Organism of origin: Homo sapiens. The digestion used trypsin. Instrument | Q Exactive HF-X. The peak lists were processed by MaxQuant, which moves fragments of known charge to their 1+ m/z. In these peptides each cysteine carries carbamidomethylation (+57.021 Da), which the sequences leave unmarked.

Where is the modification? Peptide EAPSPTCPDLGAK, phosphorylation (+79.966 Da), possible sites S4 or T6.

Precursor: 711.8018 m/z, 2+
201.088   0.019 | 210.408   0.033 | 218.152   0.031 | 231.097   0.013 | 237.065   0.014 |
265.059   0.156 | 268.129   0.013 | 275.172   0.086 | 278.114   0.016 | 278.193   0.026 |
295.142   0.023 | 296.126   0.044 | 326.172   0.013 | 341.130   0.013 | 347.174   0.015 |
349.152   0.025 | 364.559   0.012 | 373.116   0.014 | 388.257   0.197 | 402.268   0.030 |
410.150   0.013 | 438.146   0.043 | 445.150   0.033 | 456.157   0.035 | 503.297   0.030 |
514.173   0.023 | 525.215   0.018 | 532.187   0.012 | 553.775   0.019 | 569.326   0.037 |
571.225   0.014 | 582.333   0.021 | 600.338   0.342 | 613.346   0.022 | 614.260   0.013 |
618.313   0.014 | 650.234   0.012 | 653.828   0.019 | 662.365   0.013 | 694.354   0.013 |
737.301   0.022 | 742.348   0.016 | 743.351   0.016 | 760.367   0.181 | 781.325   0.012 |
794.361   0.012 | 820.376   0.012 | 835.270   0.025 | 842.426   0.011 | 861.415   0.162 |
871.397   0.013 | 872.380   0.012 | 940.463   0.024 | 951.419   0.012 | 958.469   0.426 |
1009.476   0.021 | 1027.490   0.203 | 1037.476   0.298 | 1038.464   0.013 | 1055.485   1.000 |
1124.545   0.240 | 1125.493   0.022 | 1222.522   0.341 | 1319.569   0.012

Modification site S4, peptide EAPS(+79.97)PTCPDLGAK. Placement on S4 fits y8+ at 861.415 and y9+ at 958.469; placement on T6 does not.

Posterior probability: 99%
Peak annotations:
ion	m/z
y9+	958.469
y6+	600.338
y11+	1222.522
y11-H3PO4+	1124.545
y10-H3PO4+	1027.490
y4+	388.257
y7+	760.367
y8+	861.415
internal PS(+79.97)	265.059
y3+	275.172
y2+	218.152
y9-H2O+	940.463
y6-H2O+	582.333
b2+	201.088
internal CPD	373.116
internal PS(+79.97)-CO	237.065
internal PDL	326.172